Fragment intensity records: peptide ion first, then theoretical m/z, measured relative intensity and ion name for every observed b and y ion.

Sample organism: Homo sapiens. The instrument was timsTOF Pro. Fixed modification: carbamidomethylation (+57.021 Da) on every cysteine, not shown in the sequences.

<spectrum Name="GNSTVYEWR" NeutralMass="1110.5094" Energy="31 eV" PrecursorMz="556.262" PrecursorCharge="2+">
<mz_values>361.198 490.241 653.304 752.373 853.420 940.452</mz_values>
<intensity_values>42 33 100 68 23 56</intensity_values>
<ion>"y2" "y3" "y4" "y5" "y6" "y7"</ion>
</spectrum>

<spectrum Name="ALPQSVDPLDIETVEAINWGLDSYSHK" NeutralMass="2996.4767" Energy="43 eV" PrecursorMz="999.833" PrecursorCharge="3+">
<mz_values>371.204 410.240 497.272 603.781 695.841 736.326 906.432 981.484 1038.997 1092.511 1095.539 1144.066 1201.579 1206.554 1294.629</mz_values>
<intensity_values>27 38 23 100 21 39 47 54 43 13 28 31 19 63 34</intensity_values>
<ion>"y3" "b4" "b5" "y10^2" "y12^2" "y6" "y8" "y17^2" "y18^2" "y9" "y19^2" "y20^2" "y21^2" "y10" "y23^2"</ion>
</spectrum>

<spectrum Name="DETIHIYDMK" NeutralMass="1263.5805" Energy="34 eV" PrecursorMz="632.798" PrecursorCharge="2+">
<mz_values>245.077 278.153 346.124 393.180 556.244 596.267 669.328 709.352 806.387 919.471 987.442 1020.518 1118.482</mz_values>
<intensity_values>39 97 72 100 37 44 33 27 55 39 24 65 70</intensity_values>
<ion>"b2" "y2" "b3" "y3" "y4" "b5" "y5" "b6" "y6" "y7" "b8" "y8" "b9"</ion>
</spectrum>

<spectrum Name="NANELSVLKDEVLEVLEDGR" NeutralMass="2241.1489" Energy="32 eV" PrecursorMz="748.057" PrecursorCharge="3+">
<mz_values>295.151 347.167 429.173 476.210 589.294 607.307 629.289 656.841 688.362 713.383 817.405 827.438 907.499 930.489 1029.557 1064.560 1312.674</mz_values>
<intensity_values>100 46 78 99 34 65 44 51 74 86 44 53 32 26 15 50 66</intensity_values>
<ion>"y5^2" "y3" "b4" "y4" "y5" "b11^2" "b6" "b12^2" "y6" "b13^2" "y7" "b15^2" "y16^2" "y8" "y9" "y19^2" "b12"</ion>
</spectrum>

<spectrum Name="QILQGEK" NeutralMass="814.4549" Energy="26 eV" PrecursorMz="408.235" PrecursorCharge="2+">
<mz_values>276.155 333.177 461.235 574.320 669.357 687.404</mz_values>
<intensity_values>98 90 82 100 100 86</intensity_values>
<ion>"y2" "y3" "y4" "y5" "b6" "y6"</ion>
</spectrum>

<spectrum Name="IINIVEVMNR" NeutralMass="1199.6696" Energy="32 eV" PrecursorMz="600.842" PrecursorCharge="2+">
<mz_values>341.218 553.371 648.313 747.382 860.466 974.509 1087.593</mz_values>
<intensity_values>32 50 74 48 32 100 34</intensity_values>
<ion>"b3" "b5" "y5" "y6" "y7" "y8" "y9"</ion>
</spectrum>

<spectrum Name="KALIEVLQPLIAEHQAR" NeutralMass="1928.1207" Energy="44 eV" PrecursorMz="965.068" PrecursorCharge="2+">
<mz_values>511.274 555.350 640.316 654.419 711.353 767.503 824.437 895.561 1034.574 1162.633 1275.717</mz_values>
<intensity_values>49 82 84 93 88 100 60 66 73 64 38</intensity_values>
<ion>"y4" "b5" "y5" "b6" "y6" "b7" "y7" "b8" "y9" "y10" "y11"</ion>
</spectrum>

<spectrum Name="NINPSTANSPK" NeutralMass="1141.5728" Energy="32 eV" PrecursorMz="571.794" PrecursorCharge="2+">
<mz_values>342.177 445.241 516.278 617.325 704.357 801.410 899.422 915.453</mz_values>
<intensity_values>60 64 41 79 100 50 64 50</intensity_values>
<ion>"b3" "y4" "y5" "y6" "y7" "y8" "b9" "y9"</ion>
</spectrum>

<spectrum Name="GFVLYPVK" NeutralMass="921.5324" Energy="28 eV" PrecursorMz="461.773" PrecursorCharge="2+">
<mz_values>246.181 304.166 343.234 506.297 619.381 718.450</mz_values>
<intensity_values>54 56 95 88 56 100</intensity_values>
<ion>"y2" "b3" "y3" "y4" "y5" "y6"</ion>
</spectrum>